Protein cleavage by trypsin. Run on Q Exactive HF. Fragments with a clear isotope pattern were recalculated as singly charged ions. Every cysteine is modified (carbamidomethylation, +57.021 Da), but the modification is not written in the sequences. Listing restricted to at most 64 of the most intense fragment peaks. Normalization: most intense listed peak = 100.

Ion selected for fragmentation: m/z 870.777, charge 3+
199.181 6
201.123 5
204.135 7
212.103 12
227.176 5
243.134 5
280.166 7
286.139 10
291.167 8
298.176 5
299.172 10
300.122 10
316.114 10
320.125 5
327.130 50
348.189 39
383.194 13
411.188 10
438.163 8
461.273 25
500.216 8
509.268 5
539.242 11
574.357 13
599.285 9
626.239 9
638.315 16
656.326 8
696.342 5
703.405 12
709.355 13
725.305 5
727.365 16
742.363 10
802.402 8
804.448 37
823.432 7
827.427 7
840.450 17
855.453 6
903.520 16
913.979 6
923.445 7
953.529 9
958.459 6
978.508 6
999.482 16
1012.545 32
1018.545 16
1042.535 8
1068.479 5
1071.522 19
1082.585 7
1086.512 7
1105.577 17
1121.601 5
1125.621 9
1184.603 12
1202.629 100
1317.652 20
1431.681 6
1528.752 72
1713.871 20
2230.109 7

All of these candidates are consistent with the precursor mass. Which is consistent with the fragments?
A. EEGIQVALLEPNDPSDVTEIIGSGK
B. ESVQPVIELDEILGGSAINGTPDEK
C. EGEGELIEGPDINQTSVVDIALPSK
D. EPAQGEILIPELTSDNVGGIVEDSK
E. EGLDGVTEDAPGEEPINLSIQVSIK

The answer is A, EEGIQVALLEPNDPSDVTEIIGSGK. A count of matched b and y ions gives 19 for A, 0 for B, 1 for C, 1 for D and 1 for E.

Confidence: 99%
Interpreted peaks: 1202.629 (y_12); 1528.752 (y_15); 327.130 (PND internal); 348.189 (y_4); 804.448 (y_8); 461.273 (y_5); 1317.652 (y_13); 840.450 (b_8); 1105.577 (y_11); 903.520 (y_9); 727.365 (b_7); 1018.545 (y_10); 638.315 (b_6-H2O); 709.355 (b_7-H2O); 574.357 (y_6); 212.103 (PN internal); 703.405 (y_7); 539.242 (b_5-H2O); 300.122 (DPS internal); 411.188 (b_4-H2O); 299.172 (GIQ internal); 316.114 (b_3); 953.529 (b_9); 626.239 (PNDPSD internal); 656.326 (b_6); 291.167 (y_3); 204.135 (y_2); 1082.585 (b_10); 199.181 (LL-CO internal); 243.134 (LE internal); 227.176 (LL internal); 201.123 (VT internal)